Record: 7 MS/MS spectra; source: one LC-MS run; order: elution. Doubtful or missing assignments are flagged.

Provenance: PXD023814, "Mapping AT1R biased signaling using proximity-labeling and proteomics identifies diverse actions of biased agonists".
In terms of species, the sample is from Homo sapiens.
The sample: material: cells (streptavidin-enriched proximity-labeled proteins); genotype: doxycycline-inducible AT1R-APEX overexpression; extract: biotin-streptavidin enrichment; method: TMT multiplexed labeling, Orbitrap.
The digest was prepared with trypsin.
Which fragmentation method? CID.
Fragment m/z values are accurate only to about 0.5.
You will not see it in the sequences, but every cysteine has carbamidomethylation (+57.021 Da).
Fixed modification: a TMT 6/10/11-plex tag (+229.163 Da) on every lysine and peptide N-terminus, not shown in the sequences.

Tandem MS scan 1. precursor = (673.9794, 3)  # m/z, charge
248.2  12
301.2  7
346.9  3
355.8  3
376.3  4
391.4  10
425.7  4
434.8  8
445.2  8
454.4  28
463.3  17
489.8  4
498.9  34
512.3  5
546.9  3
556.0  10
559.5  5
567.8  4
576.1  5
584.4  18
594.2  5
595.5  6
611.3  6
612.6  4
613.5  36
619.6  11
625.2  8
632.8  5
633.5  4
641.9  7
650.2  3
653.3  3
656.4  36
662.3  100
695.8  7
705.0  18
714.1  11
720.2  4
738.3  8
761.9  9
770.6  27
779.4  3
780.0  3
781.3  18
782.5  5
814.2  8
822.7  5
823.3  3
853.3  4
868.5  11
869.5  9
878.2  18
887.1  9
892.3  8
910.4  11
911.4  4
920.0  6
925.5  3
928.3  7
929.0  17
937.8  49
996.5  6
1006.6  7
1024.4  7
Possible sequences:
1) APNTPASGANGDGSMSQTQ: 0.99
Intensity explained: 53%
Cleavages seen: 15 of 18
Protein's organism: Achromobacter lyticus
Termini: one end was not made by the enzyme
Fragment annotation: 248.2 y2; 301.2 b1; 376.3 y3; 391.4 b6^2+; 445.2 y4-18; 463.3 y4; 489.8 b9-18^2+; 498.9 b9^2+; 512.3 b3; 546.9 b10-18^2+; 556.0 b10^2+; 584.4 b11^2+; 613.5 b4; 641.9 b12^2+; 705.0 b14-18^2+; 714.1 b14^2+; 738.3 y7; 770.6 b15-18^2+; 779.4 b15^2+; 781.3 b6; 782.5 b6 isotope; 853.3 y8; 868.5 b7; 878.2 b17-18^2+; 887.1 b17^2+; 910.4 y9; 911.4 y9 isotope; 925.5 b8; 937.8 b18^2+; 996.5 b9; 1024.4 y10

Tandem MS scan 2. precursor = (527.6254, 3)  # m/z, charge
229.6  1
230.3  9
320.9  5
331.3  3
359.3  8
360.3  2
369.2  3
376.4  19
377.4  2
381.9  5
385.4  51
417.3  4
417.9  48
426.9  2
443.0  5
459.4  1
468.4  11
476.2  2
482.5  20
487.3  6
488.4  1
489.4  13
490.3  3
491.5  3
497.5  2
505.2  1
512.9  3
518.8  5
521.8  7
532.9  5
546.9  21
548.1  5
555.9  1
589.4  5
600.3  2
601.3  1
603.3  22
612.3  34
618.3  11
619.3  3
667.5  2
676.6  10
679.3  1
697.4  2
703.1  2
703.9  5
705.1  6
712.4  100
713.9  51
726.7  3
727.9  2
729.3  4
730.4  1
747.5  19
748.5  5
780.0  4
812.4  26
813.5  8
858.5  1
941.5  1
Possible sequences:
1) EQPLDEELK + a sodium ion in place of a proton (+21.982 Da) (site open): 0.90
Protein's organism: Homo sapiens
Fragment annotation: 331.3 a1; 359.3 b1; 360.3 b1 isotope; 376.4 y1; 377.4 y1 isotope; 385.4 y4^2+; 443.0 y5^2+; 482.5 b6^2+; 487.3 b2; 488.4 b2 isotope; 489.4 y2; 490.3 y2 isotope; 546.9 b7^2+; 612.3 y8^2+; 618.3 y3; 619.3 y3 isotope; 697.4 b4; 812.4 b5; 813.5 b5 isotope

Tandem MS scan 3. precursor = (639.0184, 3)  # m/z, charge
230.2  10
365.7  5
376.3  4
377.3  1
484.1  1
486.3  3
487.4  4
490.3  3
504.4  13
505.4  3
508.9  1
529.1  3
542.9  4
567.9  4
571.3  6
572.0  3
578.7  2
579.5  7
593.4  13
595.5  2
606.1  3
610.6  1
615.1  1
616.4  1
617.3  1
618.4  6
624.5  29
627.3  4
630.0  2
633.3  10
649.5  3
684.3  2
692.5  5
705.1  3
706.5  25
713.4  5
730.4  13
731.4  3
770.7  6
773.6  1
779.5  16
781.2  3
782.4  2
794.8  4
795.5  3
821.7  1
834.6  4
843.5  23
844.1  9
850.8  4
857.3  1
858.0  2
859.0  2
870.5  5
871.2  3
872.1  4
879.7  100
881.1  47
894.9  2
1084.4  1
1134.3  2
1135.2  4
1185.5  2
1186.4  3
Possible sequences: no confident match

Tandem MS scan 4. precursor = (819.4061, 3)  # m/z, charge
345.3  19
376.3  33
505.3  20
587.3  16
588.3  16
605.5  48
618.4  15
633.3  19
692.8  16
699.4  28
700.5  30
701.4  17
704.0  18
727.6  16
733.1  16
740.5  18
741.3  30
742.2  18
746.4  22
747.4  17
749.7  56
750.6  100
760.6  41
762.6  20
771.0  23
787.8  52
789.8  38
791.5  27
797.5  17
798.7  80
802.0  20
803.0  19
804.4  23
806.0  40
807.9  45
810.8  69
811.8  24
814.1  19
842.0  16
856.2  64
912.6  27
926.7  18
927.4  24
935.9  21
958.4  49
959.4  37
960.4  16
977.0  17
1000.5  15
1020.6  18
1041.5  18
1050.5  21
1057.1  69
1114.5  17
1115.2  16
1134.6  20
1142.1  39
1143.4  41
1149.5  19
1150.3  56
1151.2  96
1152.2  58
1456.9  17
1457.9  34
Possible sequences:
1) DLEQQDCEIAQEIQEK + a sodium ion in place of a proton (+21.982 Da) (site open): 0.90
Protein's organism: Homo sapiens
Fragment annotation: 345.3 b1; 376.3 y1; 505.3 y2; 587.3 b3; 605.5 y8^2+; 633.3 y3; 746.4 y4; 749.7 y10^2+; 856.2 b12^2+; 912.6 b13^2+; 935.9 y13^2+; 958.4 b6; 959.4 b6 isotope

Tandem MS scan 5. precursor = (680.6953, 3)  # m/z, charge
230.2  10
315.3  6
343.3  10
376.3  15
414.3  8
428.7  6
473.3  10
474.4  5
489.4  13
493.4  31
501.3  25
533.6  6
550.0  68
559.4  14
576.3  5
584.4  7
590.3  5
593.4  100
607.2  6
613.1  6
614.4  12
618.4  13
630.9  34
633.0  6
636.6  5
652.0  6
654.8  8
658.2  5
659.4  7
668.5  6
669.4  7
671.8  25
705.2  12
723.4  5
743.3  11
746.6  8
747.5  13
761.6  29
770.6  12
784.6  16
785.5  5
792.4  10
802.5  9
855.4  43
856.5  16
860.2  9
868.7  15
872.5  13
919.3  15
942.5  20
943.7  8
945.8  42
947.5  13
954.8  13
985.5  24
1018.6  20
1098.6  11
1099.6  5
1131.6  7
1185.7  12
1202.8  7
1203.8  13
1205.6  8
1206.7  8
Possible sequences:
1) ISEPEAEISPGSLPVTAN: 0.99
Intensity explained: 56%
Cleavages seen: 11 of 17
Protein's organism: Homo sapiens
Termini: one end was not made by the enzyme
Fragment annotation: 315.3 a1; 343.3 b1; 493.4 b7^2+; 501.3 y5; 550.0 b8^2+; 559.4 b3; 593.4 b9^2+; 614.4 y6; 633.0 b10-18^2+; 761.6 b13-18^2+; 770.6 b13^2+; 785.5 b5; 855.4 y9; 868.7 b15^2+; 919.3 b16^2+; 942.5 y10; 943.7 y10 isotope; 945.8 b17-18^2+; 954.8 b17^2+; 985.5 b7; 1098.6 b8; 1099.6 b8 isotope; 1185.7 b9

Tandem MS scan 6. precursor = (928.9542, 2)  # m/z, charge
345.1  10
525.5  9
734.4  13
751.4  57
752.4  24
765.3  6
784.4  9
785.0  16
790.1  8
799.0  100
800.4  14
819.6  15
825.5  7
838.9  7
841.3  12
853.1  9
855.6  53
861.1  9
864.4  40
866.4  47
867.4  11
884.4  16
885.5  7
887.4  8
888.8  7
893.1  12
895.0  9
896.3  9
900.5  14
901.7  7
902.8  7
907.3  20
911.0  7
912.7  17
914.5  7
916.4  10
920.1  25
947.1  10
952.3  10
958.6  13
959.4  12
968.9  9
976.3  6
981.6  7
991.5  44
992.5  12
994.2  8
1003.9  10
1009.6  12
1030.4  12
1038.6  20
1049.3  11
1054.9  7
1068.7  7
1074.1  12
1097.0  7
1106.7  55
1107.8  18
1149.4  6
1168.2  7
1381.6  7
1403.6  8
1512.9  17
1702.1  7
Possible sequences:
1) DMTLEGDDLILEIE with a sodium ion in place of a proton (+21.982 Da); the site is not settled: 0.90
Protein's organism: Homo sapiens
Fragment annotation: 345.1 b1; 525.5 y4; 751.4 y6; 752.4 y6 isotope; 819.6 b5; 866.4 y7; 867.4 y7 isotope; 920.1 prec-18^2+; 981.6 y8; 991.5 b7; 992.5 b7 isotope; 1038.6 y9; 1106.7 b8; 1107.8 b8 isotope; 1149.4 y10-18; 1381.6 y12; 1512.9 y13

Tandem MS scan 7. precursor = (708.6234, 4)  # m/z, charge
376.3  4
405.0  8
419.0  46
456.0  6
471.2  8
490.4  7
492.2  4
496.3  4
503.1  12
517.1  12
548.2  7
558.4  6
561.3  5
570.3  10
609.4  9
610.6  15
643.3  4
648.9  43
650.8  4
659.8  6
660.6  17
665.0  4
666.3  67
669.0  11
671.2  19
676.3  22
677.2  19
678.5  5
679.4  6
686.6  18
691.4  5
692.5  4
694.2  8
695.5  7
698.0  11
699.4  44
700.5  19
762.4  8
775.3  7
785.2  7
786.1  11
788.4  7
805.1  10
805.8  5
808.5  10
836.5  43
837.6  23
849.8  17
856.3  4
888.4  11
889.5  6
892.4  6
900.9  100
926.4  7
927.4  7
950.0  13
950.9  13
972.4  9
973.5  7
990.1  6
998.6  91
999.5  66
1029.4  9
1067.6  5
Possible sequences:
1) LQVEHPVTECITGLDLVQEMIR, carrying a sodium ion in place of a proton (+21.982 Da) at an undetermined site: 0.90
Protein's organism: Homo sapiens
Fragment annotation: 419.0 b5^2+ or y3; 471.2 b2; 517.1 b7^2+; 548.2 y4; 570.3 b3; 648.9 y11^2+; 676.3 y5; 699.4 b4; 700.5 b4 isotope; 775.3 y6; 836.5 b5; 837.6 b5 isotope; 849.8 y14^2+; 888.4 y7; 889.5 y7 isotope; 950.0 y16^2+; 972.4 b15^2+; 998.6 y17^2+; 1029.4 b16^2+